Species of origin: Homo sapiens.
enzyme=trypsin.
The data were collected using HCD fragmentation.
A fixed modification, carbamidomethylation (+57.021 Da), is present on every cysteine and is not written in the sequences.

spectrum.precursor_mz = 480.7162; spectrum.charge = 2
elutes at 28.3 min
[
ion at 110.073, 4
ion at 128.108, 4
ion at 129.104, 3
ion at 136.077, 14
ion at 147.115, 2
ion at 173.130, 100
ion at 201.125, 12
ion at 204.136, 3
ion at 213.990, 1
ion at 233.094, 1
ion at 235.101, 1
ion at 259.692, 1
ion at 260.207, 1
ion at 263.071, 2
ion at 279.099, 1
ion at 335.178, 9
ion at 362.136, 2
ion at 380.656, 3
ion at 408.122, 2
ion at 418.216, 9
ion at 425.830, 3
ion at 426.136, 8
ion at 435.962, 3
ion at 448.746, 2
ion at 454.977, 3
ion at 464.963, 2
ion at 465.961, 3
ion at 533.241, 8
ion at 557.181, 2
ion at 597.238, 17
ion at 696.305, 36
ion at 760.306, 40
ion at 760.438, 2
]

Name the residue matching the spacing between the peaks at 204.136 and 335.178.
A residue mass of 131.040, that of methionine (M), matches the observed gap of 131.042.

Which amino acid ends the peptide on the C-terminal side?
Lysine, written K.

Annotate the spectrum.
y1-H2O 129.104
immonium Y 136.077
y1 147.115
a2 173.130
b2 201.125
y2 204.136
int. DM[+15.9949] 263.071
int. YD 279.099
y3 335.178
y6^2+ 380.656
y4-CH4SO 418.216
int. YDM[+15.9949] 426.136
y5-CH4SO 533.241
int. YDM[+15.9949]M 557.181
y5 597.238
y6-CH4SO 696.305
y6 760.306

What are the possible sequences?
SIYDM[+15.9949]MGK
Conf.: high

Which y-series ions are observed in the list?
y1, y2, y3, y5 and y6.

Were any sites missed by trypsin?
It has none.